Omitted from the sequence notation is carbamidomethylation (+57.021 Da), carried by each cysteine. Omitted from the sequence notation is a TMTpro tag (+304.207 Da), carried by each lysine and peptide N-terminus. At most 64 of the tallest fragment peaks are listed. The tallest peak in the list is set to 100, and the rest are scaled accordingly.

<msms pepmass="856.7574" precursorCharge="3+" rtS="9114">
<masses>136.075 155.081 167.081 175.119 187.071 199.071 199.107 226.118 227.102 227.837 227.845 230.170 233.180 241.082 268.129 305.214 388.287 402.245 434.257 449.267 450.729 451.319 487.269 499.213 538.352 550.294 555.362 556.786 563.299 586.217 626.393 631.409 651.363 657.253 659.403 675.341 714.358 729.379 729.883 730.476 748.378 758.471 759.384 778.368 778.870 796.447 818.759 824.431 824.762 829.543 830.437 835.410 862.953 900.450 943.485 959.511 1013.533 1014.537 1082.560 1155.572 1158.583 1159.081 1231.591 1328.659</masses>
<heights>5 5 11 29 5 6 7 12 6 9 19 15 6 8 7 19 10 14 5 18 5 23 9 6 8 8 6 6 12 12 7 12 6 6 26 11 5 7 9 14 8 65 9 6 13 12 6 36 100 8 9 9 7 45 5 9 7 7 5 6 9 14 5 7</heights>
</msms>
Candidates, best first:
1. LRS[Phospho]LEEEGQELPQSADVQR, probability 70%
Precursor neutral mass: 2567.250 Da
Fragment matches:
y1 175.119
y3 402.245
y6 675.341
y8 900.450
y8++ 450.729
y9 1013.533
b6++ 556.786
b10++ 778.368
b10-H3PO4++ 729.379
intact tag 305.214
b10-H3PO4++ isotope 729.883
y9 isotope 1014.537

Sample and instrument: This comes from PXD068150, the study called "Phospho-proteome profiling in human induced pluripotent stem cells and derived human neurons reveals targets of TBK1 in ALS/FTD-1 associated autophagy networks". Source species: Homo sapiens. Sample conditions: method: TMTpro 18-plex, Orbitrap HCD MS2. Cleaved with trypsin. Ion dissociation was performed by HCD.